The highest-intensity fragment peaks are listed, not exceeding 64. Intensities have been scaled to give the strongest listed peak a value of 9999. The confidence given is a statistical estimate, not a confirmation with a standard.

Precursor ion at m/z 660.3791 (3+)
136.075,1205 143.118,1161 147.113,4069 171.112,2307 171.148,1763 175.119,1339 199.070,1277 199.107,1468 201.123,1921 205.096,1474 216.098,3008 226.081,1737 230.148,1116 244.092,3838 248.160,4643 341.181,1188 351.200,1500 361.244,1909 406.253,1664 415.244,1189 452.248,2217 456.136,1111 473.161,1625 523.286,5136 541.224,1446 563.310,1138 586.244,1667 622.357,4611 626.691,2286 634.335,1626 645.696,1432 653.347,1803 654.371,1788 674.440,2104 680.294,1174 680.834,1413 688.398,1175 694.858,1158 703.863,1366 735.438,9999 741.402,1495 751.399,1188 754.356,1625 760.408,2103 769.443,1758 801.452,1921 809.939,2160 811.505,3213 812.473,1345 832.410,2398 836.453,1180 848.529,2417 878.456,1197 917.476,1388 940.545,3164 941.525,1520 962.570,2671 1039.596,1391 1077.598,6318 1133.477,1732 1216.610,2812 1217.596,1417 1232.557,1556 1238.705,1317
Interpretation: TPDKSLVAQVEHTIVITK
Estimated confidence: very high
Chemical formula: C88H151N23O28
Calculated monoisotopic mass: 1978.1099 Da
Error: +2.8 ppm
Matched intensity: 33%
Protein match: Methionine aminopeptidase (map, A0ABN3Z8L6)
Location: 223-240
Taxon: Bacillus atrophaeus
Precursor neutral mass: 1978.115 Da
Stretches of unproven order: D3-K4, S5-V7, A8-V10
Peak assignments:
136.075,1205 [none] 143.118,1161 [none] 147.113,4069 [y1] 171.112,2307 [a2] 171.148,1763 [none] 175.119,1339 [none] 199.070,1277 [none] 199.107,1468 [b2] 201.123,1921 [none] 205.096,1474 [none] 216.098,3008 [none] 226.081,1737 [none] 230.148,1116 [y2-H2O] 244.092,3838 [none] 248.160,4643 [y2] 341.181,1188 [int. PDK] 351.200,1500 [none] 361.244,1909 [y3] 406.253,1664 [y7^2] 415.244,1189 [none] 452.248,2217 [none] 456.136,1111 [none] 473.161,1625 [none] 523.286,5136 [none] 541.224,1446 [none] 563.310,1138 [none] 586.244,1667 [none] 622.357,4611 [none] 626.691,2286 [y17^3] 634.335,1626 [none] 645.696,1432 [none] 653.347,1803 [b12^2] 654.371,1788 [prec-H2O^3] 674.440,2104 [y6] 680.294,1174 [none] 680.834,1413 [none] 688.398,1175 [none] 694.858,1158 [b13-H2O^2] 703.863,1366 [b13^2] 735.438,9999 [none] 741.402,1495 [b7] 751.399,1188 [b14-H2O^2] 754.356,1625 [none] 760.408,2103 [b14^2] 769.443,1758 [y14^2] 801.452,1921 [none] 809.939,2160 [b15^2] 811.505,3213 [y7] 812.473,1345 [none] 832.410,2398 [none] 836.453,1180 [none] 848.529,2417 [none] 878.456,1197 [none] 917.476,1388 [none] 940.545,3164 [y8] 941.525,1520 [none] 962.570,2671 [none] 1039.596,1391 [none] 1077.598,6318 [none] 1133.477,1732 [none] 1216.610,2812 [none] 1217.596,1417 [none] 1232.557,1556 [none] 1238.705,1317 [y11]

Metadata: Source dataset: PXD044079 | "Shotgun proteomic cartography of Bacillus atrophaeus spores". This sample is of Bacillus atrophaeus ATCC 9372 origin. Conditions of this sample: strain: ATCC 9372; material: spores; extract: SDS-PAGE single band, trypsin digest. Protein digestion was performed with trypsin. Recorded on Q Exactive HF.